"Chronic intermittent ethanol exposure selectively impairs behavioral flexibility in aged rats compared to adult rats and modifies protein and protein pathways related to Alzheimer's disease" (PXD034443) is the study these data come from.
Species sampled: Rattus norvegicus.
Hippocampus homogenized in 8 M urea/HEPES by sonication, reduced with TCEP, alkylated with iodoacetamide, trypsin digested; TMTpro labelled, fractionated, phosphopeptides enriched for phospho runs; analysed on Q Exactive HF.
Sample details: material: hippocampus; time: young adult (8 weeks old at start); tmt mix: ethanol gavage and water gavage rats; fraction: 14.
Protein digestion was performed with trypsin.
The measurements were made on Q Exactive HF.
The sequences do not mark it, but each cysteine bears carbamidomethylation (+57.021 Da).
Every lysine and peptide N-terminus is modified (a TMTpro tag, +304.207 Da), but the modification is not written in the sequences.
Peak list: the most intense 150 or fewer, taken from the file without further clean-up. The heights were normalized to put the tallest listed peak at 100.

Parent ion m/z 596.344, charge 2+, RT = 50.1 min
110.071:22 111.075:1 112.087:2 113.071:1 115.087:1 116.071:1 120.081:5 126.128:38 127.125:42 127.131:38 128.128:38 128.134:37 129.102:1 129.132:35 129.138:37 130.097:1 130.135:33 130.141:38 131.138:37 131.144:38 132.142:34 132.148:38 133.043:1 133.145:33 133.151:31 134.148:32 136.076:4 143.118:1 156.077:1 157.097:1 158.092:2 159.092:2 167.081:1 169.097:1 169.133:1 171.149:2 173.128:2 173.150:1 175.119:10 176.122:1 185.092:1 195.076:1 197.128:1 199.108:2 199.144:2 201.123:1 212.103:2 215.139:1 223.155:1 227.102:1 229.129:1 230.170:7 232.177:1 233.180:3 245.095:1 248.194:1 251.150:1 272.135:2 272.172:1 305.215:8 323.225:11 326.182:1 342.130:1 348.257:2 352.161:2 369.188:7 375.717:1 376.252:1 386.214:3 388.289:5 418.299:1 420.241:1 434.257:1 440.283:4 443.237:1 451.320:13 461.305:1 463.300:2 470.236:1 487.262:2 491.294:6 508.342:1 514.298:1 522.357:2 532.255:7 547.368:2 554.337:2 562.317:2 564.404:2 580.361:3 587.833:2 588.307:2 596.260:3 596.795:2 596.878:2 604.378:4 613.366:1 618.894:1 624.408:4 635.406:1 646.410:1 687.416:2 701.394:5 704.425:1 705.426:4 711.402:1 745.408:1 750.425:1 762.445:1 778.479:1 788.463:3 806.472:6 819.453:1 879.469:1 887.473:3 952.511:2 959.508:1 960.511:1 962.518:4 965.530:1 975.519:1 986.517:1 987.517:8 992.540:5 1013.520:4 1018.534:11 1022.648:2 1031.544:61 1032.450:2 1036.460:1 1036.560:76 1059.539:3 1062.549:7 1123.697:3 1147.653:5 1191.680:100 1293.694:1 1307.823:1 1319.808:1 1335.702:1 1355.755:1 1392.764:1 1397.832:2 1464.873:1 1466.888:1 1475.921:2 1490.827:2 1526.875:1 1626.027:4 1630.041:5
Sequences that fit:
#1 WITTPNR (likely, 70%)
Precursor neutral mass: 1190.673 Da
Peak annotations:
* 112.087 = R-NH3 immonium
* 126.128 = tag reporter
* 127.125 = tag reporter
* 127.131 = tag reporter
* 128.128 = tag reporter
* 128.134 = tag reporter
* 129.132 = tag reporter
* 129.138 = tag reporter
* 130.135 = tag reporter
* 130.141 = tag reporter
* 131.138 = tag reporter
* 131.144 = tag reporter
* 132.142 = tag reporter
* 132.148 = tag reporter
* 133.145 = tag reporter
* 133.151 = tag reporter
* 134.148 = tag reporter
* 158.092 = y1-NH3
* 159.092 = W immonium
* 175.119 = y1
* 176.122 = y1 iso1
* 272.135 = y2-NH3
* 305.215 = tag ion
* 369.188 = y3-NH3
* 386.214 = y3
* 463.300 = a1
* 470.236 = y4-NH3
* 487.262 = y4
* 491.294 = b1
* 587.833 = parent-NH3 2+
* 588.307 = y5
* 604.378 = b2
* 687.416 = b3-H2O
* 701.394 = y6
* 705.426 = b3
* 778.479 = a4
* 788.463 = b4-H2O
* 806.472 = b4
* 1191.680 = parent